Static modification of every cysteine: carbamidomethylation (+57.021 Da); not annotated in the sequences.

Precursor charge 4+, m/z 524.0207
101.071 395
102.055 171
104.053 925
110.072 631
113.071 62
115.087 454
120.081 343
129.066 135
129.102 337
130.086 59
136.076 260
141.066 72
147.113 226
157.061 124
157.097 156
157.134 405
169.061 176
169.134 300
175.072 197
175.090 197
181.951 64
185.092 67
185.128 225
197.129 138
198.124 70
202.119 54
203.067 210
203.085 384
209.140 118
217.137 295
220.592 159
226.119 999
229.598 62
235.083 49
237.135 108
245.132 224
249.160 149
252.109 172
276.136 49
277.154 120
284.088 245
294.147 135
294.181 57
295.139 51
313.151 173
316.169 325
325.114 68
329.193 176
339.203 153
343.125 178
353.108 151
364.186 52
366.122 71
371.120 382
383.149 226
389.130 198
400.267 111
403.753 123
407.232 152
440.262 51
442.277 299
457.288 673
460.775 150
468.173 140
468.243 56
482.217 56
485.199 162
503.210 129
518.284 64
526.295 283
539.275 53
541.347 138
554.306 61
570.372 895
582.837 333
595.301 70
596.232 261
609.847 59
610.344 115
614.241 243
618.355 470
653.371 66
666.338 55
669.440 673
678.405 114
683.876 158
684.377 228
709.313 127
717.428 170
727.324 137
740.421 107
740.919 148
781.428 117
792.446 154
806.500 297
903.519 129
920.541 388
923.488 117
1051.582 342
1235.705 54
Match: EGDSPQLMAIMNHVLGPRK
Assignment confidence: very strong
Competing matches: none found
Mods: none; Elemental formula: C89H149N27O27S2; Precursor error: -1.0 ppm; Explained intensity: 73%; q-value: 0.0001; Source protein: Villin-1 (Vil1, Q62468); Residues: 216-234; Precursor neutral mass: 2092.054 Da
Fragment annotation: 101.071 is Q immonium | 102.055 is a1 | 104.053 is M immonium | 110.072 is H immonium | 129.102 is y1-H2O | 130.086 is y1-NH3 | 147.113 is y1 | 157.097 is int SP-CO | 157.134 is int AI-CO | 169.061 is b2-H2O | 175.072 is int DS-CO | 175.090 is int MA-CO | 185.092 is int SP | 185.128 is int AI | 198.124 is int PQ-CO | 203.067 is int DS | 203.085 is int MA | 209.140 is int HV-CO | 217.137 is int LM-CO | 226.119 is int PQ | 237.135 is int HV | 245.132 is int LM | 252.109 is int NH | 284.088 is b3-H2O | 295.139 is int SPQ-H2O | 313.151 is int SPQ | 316.169 is int LMA | 339.203 is int PQL | 371.120 is b4-H2O | 383.149 is int MNH | 389.130 is b4 | 400.267 is y3 | 403.753 is y7++ | 440.262 is y4-NH3 | 457.288 is y4 | 460.775 is y8++ | 468.173 is b5-H2O | 482.217 is int MNHV | 526.295 is y9++ | 570.372 is y5 | 582.837 is y10++ | 596.232 is b6-H2O | 609.847 is y11-NH3++ | 614.241 is b6 | 618.355 is y11++ | 669.440 is y6 | 683.876 is y12++ | 684.377 is y12++ iso1 | 709.313 is b7-H2O | 727.324 is b7 | 740.421 is y13++ | 740.919 is y13++ iso1 | 806.500 is y7 | 903.519 is y8-NH3 | 920.541 is y8 | 1051.582 is y9 | 1235.705 is y11

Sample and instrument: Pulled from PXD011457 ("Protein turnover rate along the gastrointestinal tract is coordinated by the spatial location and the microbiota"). The sample was obtained from Mus musculus. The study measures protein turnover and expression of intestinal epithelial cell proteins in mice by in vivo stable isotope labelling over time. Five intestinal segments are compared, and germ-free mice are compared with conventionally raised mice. For digestion, trypsin was used. Tandem mass spectra were obtained by HCD.